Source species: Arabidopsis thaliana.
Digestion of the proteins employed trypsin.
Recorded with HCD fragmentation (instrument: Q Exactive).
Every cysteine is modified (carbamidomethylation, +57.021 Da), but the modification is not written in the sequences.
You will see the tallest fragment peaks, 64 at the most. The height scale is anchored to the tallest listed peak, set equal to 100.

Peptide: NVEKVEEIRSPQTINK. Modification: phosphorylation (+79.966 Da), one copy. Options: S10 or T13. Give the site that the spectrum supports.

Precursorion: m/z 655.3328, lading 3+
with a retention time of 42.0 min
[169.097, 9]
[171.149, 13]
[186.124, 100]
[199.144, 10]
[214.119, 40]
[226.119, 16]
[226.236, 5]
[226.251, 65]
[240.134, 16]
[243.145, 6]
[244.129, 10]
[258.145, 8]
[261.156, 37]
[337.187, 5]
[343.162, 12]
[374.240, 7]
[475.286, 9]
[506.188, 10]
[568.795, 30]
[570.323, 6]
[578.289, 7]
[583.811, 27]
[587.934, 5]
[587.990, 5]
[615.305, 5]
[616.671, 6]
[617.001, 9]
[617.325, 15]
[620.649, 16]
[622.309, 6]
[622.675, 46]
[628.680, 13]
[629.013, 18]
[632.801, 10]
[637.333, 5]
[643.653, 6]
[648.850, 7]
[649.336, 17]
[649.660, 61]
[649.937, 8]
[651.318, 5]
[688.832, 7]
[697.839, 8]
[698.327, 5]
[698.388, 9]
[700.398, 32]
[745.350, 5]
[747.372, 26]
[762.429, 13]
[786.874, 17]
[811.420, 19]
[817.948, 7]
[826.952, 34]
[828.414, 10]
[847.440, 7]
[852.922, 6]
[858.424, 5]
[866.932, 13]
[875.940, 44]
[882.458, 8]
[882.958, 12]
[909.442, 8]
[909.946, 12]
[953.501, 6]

A modification at S10 accounts for y4 at 475.286, b10++ at 632.801 and y6 at 700.398, whereas one at T13 does not. With the modification at S10, the peptide reads NVEKVEEIRS[Phospho]PQTINK.

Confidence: 99%
Marked peaks:
m/z 186.124: a2
m/z 214.119: b2
m/z 226.119: PQ internal
m/z 240.134: EK-H2O internal
m/z 243.145: y2-H2O
m/z 244.129: y2-NH3
m/z 258.145: EK internal
m/z 261.156: y2
m/z 343.162: b3
m/z 374.240: y3
m/z 475.286: y4
m/z 568.795: y9++
m/z 570.323: b5
m/z 583.811: b10-H3PO4++
m/z 622.675: parent-H3PO4+++
m/z 632.801: b10++
m/z 648.850: y11-H3PO4++
m/z 649.336: parent-H2O+++
m/z 649.660: parent-NH3+++
m/z 688.832: y11-H2O++
m/z 697.839: y11++
m/z 698.388: y12-H3PO4++
m/z 700.398: y6
m/z 745.350: b12++
m/z 747.372: y12++
m/z 762.429: y13-H3PO4++
m/z 786.874: b13-H2O++
m/z 811.420: y13++
m/z 826.952: y14-H3PO4++
m/z 828.414: b7
m/z 866.932: y14-H2O++
m/z 875.940: y14++
m/z 909.442: b15++
m/z 909.946: b15++ isotope